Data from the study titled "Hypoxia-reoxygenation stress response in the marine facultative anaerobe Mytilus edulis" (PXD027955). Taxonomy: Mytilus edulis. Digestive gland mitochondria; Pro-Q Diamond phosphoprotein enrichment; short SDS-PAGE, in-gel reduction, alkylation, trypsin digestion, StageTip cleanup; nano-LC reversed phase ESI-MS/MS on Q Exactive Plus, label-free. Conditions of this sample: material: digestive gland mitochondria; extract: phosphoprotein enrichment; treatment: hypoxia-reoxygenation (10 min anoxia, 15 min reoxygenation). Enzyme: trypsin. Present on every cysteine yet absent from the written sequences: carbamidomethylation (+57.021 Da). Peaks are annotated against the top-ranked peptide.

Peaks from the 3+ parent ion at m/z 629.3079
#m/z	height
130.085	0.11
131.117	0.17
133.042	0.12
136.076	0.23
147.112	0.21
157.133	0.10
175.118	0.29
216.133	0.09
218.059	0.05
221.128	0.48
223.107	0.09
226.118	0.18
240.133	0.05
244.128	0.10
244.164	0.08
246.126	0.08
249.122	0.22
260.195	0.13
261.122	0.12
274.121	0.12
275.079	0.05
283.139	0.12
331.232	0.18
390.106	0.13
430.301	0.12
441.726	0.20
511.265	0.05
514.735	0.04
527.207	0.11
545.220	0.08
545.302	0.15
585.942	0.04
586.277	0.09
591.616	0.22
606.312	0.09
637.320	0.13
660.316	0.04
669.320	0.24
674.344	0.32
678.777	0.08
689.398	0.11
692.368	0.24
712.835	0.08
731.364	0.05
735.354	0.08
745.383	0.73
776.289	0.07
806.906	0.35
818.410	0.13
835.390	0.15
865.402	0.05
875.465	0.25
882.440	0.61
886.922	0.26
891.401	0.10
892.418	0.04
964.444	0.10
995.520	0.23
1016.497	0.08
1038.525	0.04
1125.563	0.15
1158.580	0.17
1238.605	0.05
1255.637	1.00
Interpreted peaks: 175.118 y1 +R; 545.302 y4 +QLE; 674.344 y5 +E; 745.383 y6 +A; 882.440 y7 +H; 441.726 y7^2; 995.520 y8 +L; 1158.580 y9 +Y; 1255.637 y10 +P; 692.368 y11^2 +K; 806.906 y14^2 +GGD; 886.922 y15^2 +C; 591.616 y15^3; 274.121 b2 +IC; 891.401 b8; 1238.605 y10-17; 246.126 a2; 216.133 internal-DK-28; 218.059 internal-CG; 244.128 internal-DK; 261.122 internal-PY; 275.079 internal-CGG; 390.106 internal-CGGD; 511.265 internal-PYLH; 133.042 imm(C(cam)); 136.076 imm(Y)
Sequence: ICGGDKPYLHAEQLER - fairly high
Modifications: only the fixed ones
Calculated mass: 1884.9152 Da
Error: -7.1 ppm
Explained intensity: 57%
Backbone bonds with an ion: 11 of 15
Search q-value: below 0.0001
Protein match: ATL (MEDL_2902, A0A8S3PUR0)
Organism: Mytilus edulis
Residues the ladder does not order: G3-D5, Q13-E15